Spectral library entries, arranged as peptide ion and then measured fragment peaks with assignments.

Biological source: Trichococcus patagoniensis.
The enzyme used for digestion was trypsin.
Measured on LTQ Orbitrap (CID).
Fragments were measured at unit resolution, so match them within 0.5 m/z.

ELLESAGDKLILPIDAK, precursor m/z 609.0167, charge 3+
200.2 (4)
215.8 (6)
226.9 (5)
235.3 (4)
272.1 (17) "y5++"
277.1 (9)
306.2 (12)
326.4 (7)
333.3 (3) "y3+"
335.0 (4)
348.3 (6)
364.9 (4)
397.4 (6)
411.9 (4)
415.0 (9)
435.4 (7)
444.3 (6)
451.1 (9)
458.7 (8)
463.4 (7)
468.1 (5)
478.3 (5)
481.7 (6)
494.0 (12)
502.2 (7)
505.7 (6) "y9++"
514.8 (5)
515.6 (4)
519.5 (13)
523.4 (5)
526.6 (11)
527.3 (3)
528.3 (32) "y15+++"
529.6 (7)
531.8 (8)
535.8 (8)
542.9 (27)
543.5 (100) "y5+"
551.0 (15)
552.0 (11)
565.5 (6)
572.8 (20)
576.1 (67) "b11-H2O++"
577.1 (6)
578.9 (5)
582.1 (11)
585.4 (55) "b11++"
586.3 (21)
587.2 (6)
590.8 (53)
591.6 (28)
600.2 (33)
627.2 (4)
632.6 (50)
647.7 (3)
656.3 (92) "y6+"
657.2 (6) "y6+ M+1"
660.9 (18)
670.8 (8) "y13++"
682.2 (12) "b7-H2O+"
687.3 (5)
704.7 (7)
722.1 (5)
735.0 (18)
736.0 (17)
753.8 (28)
763.0 (7)
769.1 (73) "y7+"
770.4 (13)
792.0 (32) "y15++"
792.9 (9)
794.6 (10)
796.3 (21)
801.6 (4)
804.9 (7)
811.1 (4)
811.8 (4)
826.6 (7)
837.2 (5)
838.6 (8)
856.8 (7)
882.6 (4) "y8+"
924.8 (13)
927.3 (7)
943.2 (4)
954.7 (6)
963.3 (3)
984.8 (8)
1005.5 (4)
1022.2 (4)
1038.3 (89)
1039.4 (13)
1056.2 (13)
1123.5 (6)
1151.3 (39)
1169.1 (8)
1169.7 (3) "b11+"
1245.4 (4)
1264.5 (10) "b12-H2O+"
1282.2 (4)
Match confidence: 99%